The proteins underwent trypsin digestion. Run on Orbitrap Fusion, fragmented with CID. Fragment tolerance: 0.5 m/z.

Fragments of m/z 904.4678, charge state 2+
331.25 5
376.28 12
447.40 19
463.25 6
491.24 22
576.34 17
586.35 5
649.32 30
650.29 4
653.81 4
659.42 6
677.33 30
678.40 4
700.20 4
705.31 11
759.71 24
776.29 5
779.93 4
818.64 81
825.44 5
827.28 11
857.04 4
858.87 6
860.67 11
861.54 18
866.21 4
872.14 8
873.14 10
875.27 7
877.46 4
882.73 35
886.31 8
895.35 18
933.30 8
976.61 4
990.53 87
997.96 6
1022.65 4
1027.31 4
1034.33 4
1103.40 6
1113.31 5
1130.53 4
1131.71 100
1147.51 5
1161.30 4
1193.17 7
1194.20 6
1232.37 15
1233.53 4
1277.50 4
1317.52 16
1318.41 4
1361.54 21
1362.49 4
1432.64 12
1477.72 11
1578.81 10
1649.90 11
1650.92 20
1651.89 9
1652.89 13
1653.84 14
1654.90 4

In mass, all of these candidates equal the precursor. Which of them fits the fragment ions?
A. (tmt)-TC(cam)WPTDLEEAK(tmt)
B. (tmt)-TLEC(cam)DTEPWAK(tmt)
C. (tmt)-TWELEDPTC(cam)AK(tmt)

Best fit: A
Looking at matched b and y ions, we get 20 for A, 6 for B and 7 for C.

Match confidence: near certain
Identified fragments: 331.25 = b1, 376.28 = y1, 447.40 = y2, 463.25 = a2, 491.24 = b2, 576.34 = y3, 649.32 = a3, 677.33 = b3, 678.40 = b3+i, 705.31 = y4, 818.64 = y5, 875.27 = b5, 895.35 = prec-H2O^2, 933.30 = y6, 990.53 = b6, 1103.40 = b7, 1131.71 = y8, 1232.37 = b8, 1233.53 = b8+i, 1317.52 = y9, 1318.41 = y9+i, 1361.54 = b9, 1362.49 = b9+i, 1432.64 = b10, 1477.72 = y10